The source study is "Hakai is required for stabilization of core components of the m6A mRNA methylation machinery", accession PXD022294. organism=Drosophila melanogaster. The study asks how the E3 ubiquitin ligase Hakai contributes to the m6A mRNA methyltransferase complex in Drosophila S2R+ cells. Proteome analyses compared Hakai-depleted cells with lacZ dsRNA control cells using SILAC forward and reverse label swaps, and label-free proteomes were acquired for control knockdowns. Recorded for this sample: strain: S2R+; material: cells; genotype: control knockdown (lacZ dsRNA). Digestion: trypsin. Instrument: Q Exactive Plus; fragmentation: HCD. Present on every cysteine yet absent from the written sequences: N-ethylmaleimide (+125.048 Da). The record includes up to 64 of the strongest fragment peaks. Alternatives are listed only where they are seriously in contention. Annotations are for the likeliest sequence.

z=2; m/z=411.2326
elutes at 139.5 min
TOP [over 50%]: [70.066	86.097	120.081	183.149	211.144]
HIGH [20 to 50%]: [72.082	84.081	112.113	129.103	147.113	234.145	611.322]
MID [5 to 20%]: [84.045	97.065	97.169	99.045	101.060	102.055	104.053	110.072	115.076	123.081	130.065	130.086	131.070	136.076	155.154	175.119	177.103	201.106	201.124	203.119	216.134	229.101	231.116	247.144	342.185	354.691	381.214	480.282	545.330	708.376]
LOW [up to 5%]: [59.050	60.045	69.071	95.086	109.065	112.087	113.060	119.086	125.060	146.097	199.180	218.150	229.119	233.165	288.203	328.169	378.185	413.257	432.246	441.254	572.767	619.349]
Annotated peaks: -
Peptide: none found
Measured neutral mass: 820.451 Da